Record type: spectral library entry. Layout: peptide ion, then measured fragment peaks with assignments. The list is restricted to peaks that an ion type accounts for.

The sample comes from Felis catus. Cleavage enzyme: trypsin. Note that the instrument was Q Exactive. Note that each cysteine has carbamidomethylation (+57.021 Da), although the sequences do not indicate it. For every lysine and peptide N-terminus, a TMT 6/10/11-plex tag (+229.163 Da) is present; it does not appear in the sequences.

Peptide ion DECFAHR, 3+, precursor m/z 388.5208
102.055	6	E immonium
110.072	51	H immonium
112.087	6	R-NH3 immonium
120.081	100	F immonium
133.043	24	C(cam) immonium
156.593	10	y2^2+
157.108	2	y1-H2O
158.093	7	y1-NH3
175.119	48	y1
181.108	2	int AH-CO
192.110	2	y3^2+
209.103	14	int AH
230.170	28	whole tag
265.646	2	y4^2+
294.169	4	y2-H2O
295.152	9	y2-NH3
312.178	25	y2
345.197	36	b1
366.188	5	y3-NH3
383.215	45	y3
446.246	23	a2
474.240	35	b2
530.283	14	y4
606.276	16	a3
634.270	19	b3
Est. probability: 99%

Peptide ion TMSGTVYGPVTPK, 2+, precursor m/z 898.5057
136.076	5	Y immonium
230.170	100	whole tag
303.223	4	a1
331.220	18	b1
376.276	32	y1
434.266	3	a2
462.259	6	b2
473.329	71	y2
549.291	3	b3
574.379	18	y3
606.314	11	b4
707.358	31	b5
770.505	5	y5
806.427	25	b6
827.519	12	y6
889.997	6	precursor-NH3^2+
969.495	12	b7
990.592	9	y7
1026.510	15	b8
1222.634	5	b10
1323.692	11	b11
Est. probability: 99%

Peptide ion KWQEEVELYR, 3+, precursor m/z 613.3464
102.055	17	E immonium
112.087	11	R-NH3 immonium
136.076	78	Y immonium
158.093	27	y1-NH3
159.091	19	W immonium
175.119	99	y1
229.118	5	int EV
230.170	74	whole tag
294.218	26	b1^2+
321.156	28	y2-NH3
338.183	10	y2
358.161	5	int EEV
387.260	15	b2^2+
515.810	31	b4^2+
580.329	90	b5^2+
607.341	10	precursor-H2O^3+
607.672	15	precursor-NH3^3+
629.863	42	b6^2+
679.375	20	y5
694.385	100	b7^2+
750.926	23	b8^2+
808.420	19	y6
937.462	20	y7
1048.485	5	y8-NH3
1065.515	14	y8
1251.601	20	y9
Est. probability: 99%